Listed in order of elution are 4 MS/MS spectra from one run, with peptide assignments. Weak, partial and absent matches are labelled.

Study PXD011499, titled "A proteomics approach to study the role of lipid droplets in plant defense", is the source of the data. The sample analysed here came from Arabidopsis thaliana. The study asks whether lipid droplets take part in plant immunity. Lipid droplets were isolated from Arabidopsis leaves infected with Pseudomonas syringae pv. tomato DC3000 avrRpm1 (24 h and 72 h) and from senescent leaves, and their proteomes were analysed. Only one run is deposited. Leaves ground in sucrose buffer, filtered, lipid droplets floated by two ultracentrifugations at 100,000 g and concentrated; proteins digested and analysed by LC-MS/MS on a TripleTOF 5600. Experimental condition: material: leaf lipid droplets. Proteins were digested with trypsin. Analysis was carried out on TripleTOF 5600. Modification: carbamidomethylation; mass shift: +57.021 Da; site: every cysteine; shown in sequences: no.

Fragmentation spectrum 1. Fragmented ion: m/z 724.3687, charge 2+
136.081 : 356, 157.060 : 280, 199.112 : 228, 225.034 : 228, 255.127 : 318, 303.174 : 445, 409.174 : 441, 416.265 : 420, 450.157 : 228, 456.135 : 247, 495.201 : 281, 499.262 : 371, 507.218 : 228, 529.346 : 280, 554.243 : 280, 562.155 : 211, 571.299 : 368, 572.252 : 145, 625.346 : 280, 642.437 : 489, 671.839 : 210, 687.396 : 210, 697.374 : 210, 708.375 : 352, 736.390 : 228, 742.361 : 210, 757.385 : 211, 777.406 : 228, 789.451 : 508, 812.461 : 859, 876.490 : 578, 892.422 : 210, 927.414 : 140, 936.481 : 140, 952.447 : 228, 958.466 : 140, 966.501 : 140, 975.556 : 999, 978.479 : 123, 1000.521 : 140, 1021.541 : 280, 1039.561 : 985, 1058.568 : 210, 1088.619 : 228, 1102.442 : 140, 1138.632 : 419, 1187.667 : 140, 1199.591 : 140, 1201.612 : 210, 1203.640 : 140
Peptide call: SSAYYSM[Oxidation]ILLQR
Chance of being right: 0.90
Assignments: 303.17 y2, 416.27 y3, 529.35 y4, 642.44 y5, 789.45 y6, 876.49 y7, 1039.56 y8, 409.17 b4, 1021.54 y8-H2O, 1138.63 y9-CH4SO, 671.84 y11-H2O²⁺, 157.06 b2-H2O

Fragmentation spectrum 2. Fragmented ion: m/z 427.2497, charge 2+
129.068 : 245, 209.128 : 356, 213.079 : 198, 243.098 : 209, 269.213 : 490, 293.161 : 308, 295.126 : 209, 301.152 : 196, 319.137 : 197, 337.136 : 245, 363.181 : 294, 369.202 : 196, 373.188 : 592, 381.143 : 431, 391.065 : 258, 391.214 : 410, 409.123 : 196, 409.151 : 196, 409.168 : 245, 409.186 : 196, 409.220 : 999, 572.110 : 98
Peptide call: unassigned

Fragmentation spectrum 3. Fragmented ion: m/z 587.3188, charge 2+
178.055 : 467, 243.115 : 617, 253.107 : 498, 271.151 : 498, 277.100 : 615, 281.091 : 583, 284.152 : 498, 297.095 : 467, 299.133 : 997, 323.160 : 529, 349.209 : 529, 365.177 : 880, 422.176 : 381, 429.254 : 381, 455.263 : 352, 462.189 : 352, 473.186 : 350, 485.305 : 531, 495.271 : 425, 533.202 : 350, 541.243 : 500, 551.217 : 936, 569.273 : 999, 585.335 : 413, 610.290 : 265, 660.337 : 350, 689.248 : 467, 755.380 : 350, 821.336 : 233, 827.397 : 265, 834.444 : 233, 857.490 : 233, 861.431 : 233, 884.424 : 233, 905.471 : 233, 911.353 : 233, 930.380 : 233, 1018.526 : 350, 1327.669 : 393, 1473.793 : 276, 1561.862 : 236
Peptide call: no confident match

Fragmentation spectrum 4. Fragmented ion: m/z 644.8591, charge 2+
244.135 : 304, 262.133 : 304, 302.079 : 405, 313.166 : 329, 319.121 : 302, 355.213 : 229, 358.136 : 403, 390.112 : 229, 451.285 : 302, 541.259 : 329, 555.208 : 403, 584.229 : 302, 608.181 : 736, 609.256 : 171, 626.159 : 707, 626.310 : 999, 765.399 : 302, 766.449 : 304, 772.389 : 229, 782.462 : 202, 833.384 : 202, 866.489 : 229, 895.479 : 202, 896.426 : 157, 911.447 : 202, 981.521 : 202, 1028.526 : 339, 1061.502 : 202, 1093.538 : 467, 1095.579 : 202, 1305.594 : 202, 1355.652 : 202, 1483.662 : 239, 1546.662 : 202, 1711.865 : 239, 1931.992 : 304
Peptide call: unknown